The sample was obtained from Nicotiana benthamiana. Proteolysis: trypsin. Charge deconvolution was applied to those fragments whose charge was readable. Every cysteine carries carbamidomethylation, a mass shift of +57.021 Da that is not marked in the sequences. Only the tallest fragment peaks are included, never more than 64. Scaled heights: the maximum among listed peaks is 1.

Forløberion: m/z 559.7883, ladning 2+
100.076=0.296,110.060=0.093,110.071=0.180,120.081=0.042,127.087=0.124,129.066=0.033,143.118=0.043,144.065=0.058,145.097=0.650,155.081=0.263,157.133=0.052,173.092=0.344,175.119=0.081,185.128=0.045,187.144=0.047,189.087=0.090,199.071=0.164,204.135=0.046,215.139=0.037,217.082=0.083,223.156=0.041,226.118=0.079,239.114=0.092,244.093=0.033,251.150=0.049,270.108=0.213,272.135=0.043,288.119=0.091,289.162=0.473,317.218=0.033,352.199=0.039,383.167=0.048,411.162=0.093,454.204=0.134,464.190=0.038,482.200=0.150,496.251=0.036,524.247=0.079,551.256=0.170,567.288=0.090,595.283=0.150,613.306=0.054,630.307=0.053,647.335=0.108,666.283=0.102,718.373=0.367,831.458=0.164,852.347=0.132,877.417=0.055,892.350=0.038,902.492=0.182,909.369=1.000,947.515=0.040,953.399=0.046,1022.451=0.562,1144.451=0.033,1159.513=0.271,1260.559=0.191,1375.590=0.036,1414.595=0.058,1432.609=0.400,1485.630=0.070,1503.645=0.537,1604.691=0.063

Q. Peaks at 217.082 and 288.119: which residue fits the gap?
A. That is a gap of 71.037, so it matches alanine (A) (residue mass 71.037).

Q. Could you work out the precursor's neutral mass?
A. 1117.562 Da, where the mass equals 2 times (m/z − 1.00728).

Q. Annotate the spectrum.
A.
189.087 a2
199.071 b2-18
204.135 y2
217.082 b2
270.108 b3-18
288.119 b3
317.218 y3
630.307 y6-17
647.335 y6
718.373 y7
831.458 y8
902.492 y9

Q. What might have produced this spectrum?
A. DTALANDTLGK 0.99

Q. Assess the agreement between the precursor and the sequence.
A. Referenced to the computed m/z of 559.7880, the error is +0.5 ppm.

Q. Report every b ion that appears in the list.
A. b2 and b3.

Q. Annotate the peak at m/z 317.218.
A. The peak at m/z 317.218 is the ion y3, which here means the last 3 residues (LGK), charge 1+.

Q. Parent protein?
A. RNA helicase (LOC107814777, A0A1S4C3M1, Nicotiana tabacum), residues 773 to 783; number of other genes with the same peptide: 1.